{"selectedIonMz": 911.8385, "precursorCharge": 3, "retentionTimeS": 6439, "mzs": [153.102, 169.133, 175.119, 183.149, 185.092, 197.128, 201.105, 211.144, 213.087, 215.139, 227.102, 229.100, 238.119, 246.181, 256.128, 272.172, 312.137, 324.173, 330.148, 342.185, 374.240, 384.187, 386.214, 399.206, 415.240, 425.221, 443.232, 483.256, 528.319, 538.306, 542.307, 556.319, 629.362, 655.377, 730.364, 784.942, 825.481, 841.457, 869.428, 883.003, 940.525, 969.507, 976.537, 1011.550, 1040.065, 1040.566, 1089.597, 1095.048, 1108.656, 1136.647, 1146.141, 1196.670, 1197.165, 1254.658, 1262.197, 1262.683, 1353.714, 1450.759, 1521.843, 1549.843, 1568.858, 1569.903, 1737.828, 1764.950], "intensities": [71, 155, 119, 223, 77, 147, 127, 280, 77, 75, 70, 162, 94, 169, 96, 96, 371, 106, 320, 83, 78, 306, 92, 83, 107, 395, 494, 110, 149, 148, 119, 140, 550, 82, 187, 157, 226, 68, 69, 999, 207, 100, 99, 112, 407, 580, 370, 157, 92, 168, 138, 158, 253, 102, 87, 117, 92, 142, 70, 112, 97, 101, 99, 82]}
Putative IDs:
1. LPMTIVGAADPVPVRYEVPVPSAQVK, 99%
Modified residues: none
Elemental formula: C125H205N31O35S
Error: +0.1 ppm
Bonds covered: 14 of 25
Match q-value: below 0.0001
Taxon: Ruegeria pomeroyi
Precursor neutral mass: 2732.494 Da
Fragment matches:
int PV-CO: 169.133
a2: 183.149
int PS: 185.092
int PV: 197.128
int PM-CO: 201.105
b2: 211.144
int DP: 213.087
int TI: 215.139
int PM: 229.100
int PSA-H2O: 238.119
y2: 246.181
int PSA: 256.128
int PMT-H2O: 312.137
b3-H2O: 324.173
int PMT: 330.148
b3: 342.185
y3: 374.240
int PSAQ: 384.187
a4: 415.240
b4-H2O: 425.221
b4: 443.232
int PSAQV: 483.256
a5: 528.319
b5-H2O: 538.306
b5: 556.319
y6: 629.362
b6: 655.377
y14²⁺: 784.942
y8: 825.481
y16²⁺: 883.003
y17²⁺: 940.525
b10: 969.507
y19²⁺: 1011.550
y20²⁺: 1040.065
y20²⁺ 13C: 1040.566
y21²⁺: 1089.597
y22²⁺: 1146.141
y23²⁺: 1196.670
y23²⁺ 13C: 1197.165
y24²⁺: 1262.197
b13: 1262.683

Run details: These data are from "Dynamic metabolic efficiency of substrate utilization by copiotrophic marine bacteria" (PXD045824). Species listed for the study: Alteromonas macleodii and Ruegeria pomeroyi DSS-3. Protein extracts, tryptic digest; trap and C18 Reprosil-Gold nanoLC column, 190 min formic acid/acetonitrile gradient; Orbitrap Fusion, orbitrap MS1 at 240000 resolution, data-dependent ion-trap MS/MS, label-free. The sample: strain: DSS-3; material: cells; medium: glucose + acetate. Digestion of the proteins employed trypsin. Acquired on Orbitrap Fusion.